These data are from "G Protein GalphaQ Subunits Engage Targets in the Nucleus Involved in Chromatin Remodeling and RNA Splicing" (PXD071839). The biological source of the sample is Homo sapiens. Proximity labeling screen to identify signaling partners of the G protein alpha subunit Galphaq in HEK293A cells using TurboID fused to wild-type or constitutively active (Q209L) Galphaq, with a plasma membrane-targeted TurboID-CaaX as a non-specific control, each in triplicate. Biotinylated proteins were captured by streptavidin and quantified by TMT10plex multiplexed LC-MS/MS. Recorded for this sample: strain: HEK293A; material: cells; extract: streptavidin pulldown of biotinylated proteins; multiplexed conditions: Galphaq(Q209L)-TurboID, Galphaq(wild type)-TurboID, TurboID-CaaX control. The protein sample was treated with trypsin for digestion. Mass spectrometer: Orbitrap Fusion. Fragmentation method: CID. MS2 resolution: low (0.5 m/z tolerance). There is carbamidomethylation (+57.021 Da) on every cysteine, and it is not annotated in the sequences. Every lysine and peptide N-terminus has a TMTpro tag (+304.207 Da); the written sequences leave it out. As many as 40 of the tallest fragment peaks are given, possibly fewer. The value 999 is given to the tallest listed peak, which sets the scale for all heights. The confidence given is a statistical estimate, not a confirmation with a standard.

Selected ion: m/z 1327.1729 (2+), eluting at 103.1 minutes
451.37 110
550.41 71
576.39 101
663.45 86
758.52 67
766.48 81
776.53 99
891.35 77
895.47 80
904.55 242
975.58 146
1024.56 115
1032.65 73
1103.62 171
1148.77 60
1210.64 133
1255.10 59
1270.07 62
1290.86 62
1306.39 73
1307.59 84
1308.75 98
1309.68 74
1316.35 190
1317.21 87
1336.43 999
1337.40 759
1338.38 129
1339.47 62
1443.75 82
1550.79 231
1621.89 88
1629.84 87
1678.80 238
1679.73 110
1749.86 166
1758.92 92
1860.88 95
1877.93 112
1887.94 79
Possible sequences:
  AEASIQAGAGD[Dehydrated]GEWEESEVK, likely, 80%
  AEASIQAGAGDGE[Dehydrated]WEESEVK, long shot, 10%
Marked peaks (top candidate): 451.37 = y(1); 550.41 = y(2); 766.48 = y(4); 895.47 = y(5); 1024.56 = y(6); 1210.64 = y(7); 1550.79 = y(11); 1621.89 = y(12); 1678.80 = y(13); 1749.86 = y(14); 1877.93 = y(15); 576.39 = b(3); 663.45 = b(4); 776.53 = b(5); 904.55 = b(6); 975.58 = b(7); 1032.65 = b(8); 1103.62 = b(9); 1443.75 = b(13); 1629.84 = b(14); 1758.92 = b(15); 1887.94 = b(16); 1860.88 = y(15)-17; 758.52 = b(5)-18; 1679.73 = y(13) isotope